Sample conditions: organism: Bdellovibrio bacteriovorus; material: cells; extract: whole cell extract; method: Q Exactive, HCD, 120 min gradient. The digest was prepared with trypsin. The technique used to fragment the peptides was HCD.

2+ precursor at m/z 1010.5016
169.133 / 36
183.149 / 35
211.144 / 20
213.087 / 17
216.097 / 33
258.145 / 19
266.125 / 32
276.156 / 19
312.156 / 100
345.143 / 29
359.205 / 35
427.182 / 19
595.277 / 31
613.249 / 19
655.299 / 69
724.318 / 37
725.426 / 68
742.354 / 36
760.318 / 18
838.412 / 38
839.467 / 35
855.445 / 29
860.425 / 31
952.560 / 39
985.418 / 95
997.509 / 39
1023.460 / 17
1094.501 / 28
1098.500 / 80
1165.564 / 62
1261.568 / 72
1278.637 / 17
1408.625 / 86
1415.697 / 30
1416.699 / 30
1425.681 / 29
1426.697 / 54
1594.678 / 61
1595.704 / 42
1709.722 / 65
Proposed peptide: TNEFLHLAAWLEGFDEK
Match confidence: 90%
Also possible: n/a
Modified residues: none; Chemical formula: C94H134N22O28; Calculated monoisotopic mass: 2018.9738 Da; Intensity explained: 30%; Measured neutral mass: 2018.989 Da
Annotated peaks: 276.16 y2 | 595.28 y5 | 724.32 y6 | 1023.46 y8 | 1094.50 y9 | 1165.56 y10 | 1278.64 y11 | 1415.70 y12 | 838.41 y14^2 | 216.10 b2 | 345.14 b3 | 742.35 b6 | 855.45 b7 | 997.51 b9 | 258.15 y2-H2O | 1416.70 y12 iso1